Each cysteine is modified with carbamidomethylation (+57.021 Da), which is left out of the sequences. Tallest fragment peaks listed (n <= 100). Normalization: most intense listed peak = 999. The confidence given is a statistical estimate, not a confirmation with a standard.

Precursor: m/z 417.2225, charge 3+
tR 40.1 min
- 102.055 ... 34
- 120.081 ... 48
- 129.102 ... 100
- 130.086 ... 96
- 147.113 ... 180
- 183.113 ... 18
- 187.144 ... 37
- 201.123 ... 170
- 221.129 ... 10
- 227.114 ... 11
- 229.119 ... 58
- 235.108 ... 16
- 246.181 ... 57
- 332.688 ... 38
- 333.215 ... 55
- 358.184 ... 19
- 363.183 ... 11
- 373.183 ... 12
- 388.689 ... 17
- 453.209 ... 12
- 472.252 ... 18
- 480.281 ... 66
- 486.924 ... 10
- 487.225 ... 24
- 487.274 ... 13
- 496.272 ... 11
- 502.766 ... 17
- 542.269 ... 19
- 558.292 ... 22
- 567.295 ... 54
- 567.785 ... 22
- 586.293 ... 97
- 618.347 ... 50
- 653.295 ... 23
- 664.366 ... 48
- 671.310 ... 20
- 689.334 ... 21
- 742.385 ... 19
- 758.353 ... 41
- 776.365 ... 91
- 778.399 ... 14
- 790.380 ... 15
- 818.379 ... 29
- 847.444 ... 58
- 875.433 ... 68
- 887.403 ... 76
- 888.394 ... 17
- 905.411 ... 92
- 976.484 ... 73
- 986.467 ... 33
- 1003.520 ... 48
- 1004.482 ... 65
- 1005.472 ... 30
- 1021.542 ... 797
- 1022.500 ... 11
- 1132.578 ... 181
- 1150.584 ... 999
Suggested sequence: VESRNPSFSVK, secure, 99%
Mods: none
Chemical formula: C54H88N16O18
Bonds covered: 8 of 10
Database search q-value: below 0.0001
Measured neutral mass: 1248.646 Da
Order not shown by the fragments: S3-R4, P6-S7
Fragment annotation: 147.113 = y1+, 246.181 = y2+, 333.215 = y3+, 480.281 = y4+, 664.366 = y6+, 332.688 = y6++, 1021.542 = y9+, 1150.584 = y10+, 229.119 = b2+, 472.252 = b4+, 586.293 = b5+, 1004.482 = b9+, 129.102 = y1-H2O+, 130.086 = y1-NH3+, 502.766 = y9-NH3++, 1132.578 = y10-H2O+, 986.467 = b9-H2O+, 201.123 = a2+, 976.484 = a9+, 235.108 = SF internal, 358.184 = SRN internal, 373.183 = ESR internal, 487.225 = ESRN internal, 102.055 = E immonium, 120.081 = F immonium

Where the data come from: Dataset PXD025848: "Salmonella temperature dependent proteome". Origin (species): Salmonella enterica subsp. enterica serovar Typhimurium str. 14028S. The study examines how Salmonella Typhimurium adapts its proteome to growth outside the host, combining nutrient-rich (LB) or minimal (PCN) medium with growth temperatures from 8 °C to 37 °C. Whole-cell lysates of wild-type cultures at late-log phase were analysed by label-free quantification, with three biological replicates per condition. Each lower temperature was compared with 37 °C in the same medium. Conditions of this sample: strain: 14028s (NCTC 12023); genotype: wild type; material: whole cell lysate; treatment: growth temperature 20 °C; medium: LB medium. Digestion of the proteins employed trypsin. Spectra from Q Exactive.